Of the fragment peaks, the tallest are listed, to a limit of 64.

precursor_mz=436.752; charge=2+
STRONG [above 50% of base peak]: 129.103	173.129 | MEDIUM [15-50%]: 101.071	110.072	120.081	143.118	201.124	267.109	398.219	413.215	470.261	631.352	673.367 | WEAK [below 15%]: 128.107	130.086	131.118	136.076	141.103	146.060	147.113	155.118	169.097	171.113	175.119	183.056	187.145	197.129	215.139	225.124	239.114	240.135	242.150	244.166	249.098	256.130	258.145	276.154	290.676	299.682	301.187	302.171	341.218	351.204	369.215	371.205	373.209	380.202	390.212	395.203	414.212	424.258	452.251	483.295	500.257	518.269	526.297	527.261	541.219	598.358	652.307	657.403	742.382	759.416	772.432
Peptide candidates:
1. LQIQTNR	90%
Molecular formula: C36H65N13O12
Calculated monoisotopic mass: 871.4876 Da
Backbone bonds with an ion: 5 of 6
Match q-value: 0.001
Neutral mass: 871.489 Da
Order taken from the database: T5-N6
Fragment matches: 101.07 is Q immonium | 175.12 is y1 | 225.12 is b2-NH3 | 242.15 is b2 | 371.21 is y6-H2O++ | 390.21 is y3 | 483.30 is b4 | 500.26 is y4-H2O | 518.27 is y4 | 631.35 is y5 | 742.38 is y6-NH3 | 759.42 is y6

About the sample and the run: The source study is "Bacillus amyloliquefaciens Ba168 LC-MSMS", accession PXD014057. Biological source: Bacillus amyloliquefaciens. Culture supernatant proteins precipitated with ammonium sulfate, FASP digestion with trypsin, C18 desalting; nanoLC-MS/MS on C18 (60 min gradient) with Q Exactive, positive mode, data-dependent top10 HCD. Conditions of this sample: strain: Ba168 (CGMCC 6462); material: culture supernatant proteins; medium: inorganic nitrogen medium (glucose, ammonium sulfate); time: 72 h; extract: ammonium sulfate precipitate, tryptic digest. The peptides result from digestion with trypsin. The spectra were recorded on Q Exactive.